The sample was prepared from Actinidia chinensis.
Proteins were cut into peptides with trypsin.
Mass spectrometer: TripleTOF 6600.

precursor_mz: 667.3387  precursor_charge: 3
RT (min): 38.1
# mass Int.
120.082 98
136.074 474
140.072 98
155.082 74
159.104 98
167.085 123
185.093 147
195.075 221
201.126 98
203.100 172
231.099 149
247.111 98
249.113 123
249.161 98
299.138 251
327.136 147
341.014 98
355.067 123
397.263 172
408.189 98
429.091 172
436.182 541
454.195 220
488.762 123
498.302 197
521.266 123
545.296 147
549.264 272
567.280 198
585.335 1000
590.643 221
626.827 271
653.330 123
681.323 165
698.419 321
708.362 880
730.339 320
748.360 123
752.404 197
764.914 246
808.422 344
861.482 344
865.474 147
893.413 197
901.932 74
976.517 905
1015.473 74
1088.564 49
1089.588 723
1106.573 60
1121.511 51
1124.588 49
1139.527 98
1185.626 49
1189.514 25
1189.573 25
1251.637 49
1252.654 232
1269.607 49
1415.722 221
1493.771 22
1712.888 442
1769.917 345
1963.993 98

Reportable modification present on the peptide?
No.

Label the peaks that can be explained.
397.263 y3+ +LHK | 498.302 y4+ +T | 585.335 y5+ +S | 698.419 y6+ +I | 861.482 y7+ +Y | 976.517 y8+ +D | 488.762 y8++ | 1089.588 y9+ +I | 545.296 y9++ | 1252.654 y10+ +Y | 626.827 y10++ | 1415.722 y11+ +Y | 708.362 y11++ | 764.914 y12++ +L | 808.422 y13++ +S | 1712.888 y14+ +P | 1769.917 y15+ +G | 590.643 y15+++ | 231.099 b2+ +ET | 748.360 b7+ | 1139.527 b10+ +YID | 454.195 b5-H2O+ | 567.280 b6-H2O+ | 730.339 b7-H2O+ | 893.413 b8-H2O+ | 1121.511 b10-H2O+ | 203.100 a2+ | 155.082 int GP | 185.093 int PS | 299.138 int YY-CO | 327.136 int YY | 136.074 immonium Y

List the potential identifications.
ETGPSLYYIDYISTLHK
Probability: 99%